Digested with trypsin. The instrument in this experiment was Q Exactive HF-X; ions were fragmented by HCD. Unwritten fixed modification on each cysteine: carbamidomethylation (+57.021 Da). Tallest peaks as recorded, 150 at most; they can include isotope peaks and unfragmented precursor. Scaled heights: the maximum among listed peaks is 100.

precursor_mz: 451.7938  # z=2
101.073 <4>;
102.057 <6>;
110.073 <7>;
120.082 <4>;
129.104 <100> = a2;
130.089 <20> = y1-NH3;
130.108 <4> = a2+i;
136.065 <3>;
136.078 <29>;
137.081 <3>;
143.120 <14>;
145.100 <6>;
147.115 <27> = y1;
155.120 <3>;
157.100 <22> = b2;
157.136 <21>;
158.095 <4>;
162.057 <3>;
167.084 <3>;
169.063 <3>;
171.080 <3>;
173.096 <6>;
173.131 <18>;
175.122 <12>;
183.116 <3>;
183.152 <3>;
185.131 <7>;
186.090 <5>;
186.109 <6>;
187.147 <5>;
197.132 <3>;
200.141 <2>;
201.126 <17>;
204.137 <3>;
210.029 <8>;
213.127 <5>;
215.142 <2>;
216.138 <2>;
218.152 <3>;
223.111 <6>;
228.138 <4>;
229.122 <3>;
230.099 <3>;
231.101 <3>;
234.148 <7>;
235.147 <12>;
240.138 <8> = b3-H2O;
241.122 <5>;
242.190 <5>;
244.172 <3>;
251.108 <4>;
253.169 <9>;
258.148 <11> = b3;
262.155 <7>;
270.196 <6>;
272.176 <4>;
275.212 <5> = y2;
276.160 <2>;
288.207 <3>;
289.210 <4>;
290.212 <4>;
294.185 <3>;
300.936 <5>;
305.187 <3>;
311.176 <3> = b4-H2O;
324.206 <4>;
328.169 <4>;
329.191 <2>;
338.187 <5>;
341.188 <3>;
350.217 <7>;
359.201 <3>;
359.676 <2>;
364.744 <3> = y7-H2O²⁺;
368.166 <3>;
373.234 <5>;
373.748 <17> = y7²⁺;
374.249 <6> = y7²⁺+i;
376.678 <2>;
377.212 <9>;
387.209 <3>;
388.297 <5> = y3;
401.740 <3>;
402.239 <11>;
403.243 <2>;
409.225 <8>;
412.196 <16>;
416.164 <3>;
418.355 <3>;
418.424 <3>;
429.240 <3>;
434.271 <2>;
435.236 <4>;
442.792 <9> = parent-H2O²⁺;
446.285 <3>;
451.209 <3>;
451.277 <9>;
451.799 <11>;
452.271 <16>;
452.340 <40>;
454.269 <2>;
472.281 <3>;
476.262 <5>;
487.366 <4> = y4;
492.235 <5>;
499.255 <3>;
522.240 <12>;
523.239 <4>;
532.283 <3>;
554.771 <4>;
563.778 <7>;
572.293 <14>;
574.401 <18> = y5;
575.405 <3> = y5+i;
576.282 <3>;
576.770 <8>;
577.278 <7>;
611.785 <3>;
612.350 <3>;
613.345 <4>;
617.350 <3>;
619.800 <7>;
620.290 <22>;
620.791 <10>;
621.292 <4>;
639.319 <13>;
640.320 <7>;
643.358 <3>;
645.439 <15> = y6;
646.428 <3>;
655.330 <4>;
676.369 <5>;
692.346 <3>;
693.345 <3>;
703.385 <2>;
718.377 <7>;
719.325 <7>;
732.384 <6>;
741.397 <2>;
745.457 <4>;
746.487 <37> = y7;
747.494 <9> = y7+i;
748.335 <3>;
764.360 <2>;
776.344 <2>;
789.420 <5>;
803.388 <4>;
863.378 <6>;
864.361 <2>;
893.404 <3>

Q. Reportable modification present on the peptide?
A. Modifications to report: none.

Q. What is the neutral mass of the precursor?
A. From (m/z − 1.00728) × 2 we get 901.573 Da.

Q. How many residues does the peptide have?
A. The peptide is 9 residues long.

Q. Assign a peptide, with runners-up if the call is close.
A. GVTASVLKK
ID confidence: 99%
Other possibilities: n/a

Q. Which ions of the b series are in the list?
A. b2 and b3.

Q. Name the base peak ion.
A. m/z 129.104 = a2; the first 2 residues (GV), charge 1+, minus CO.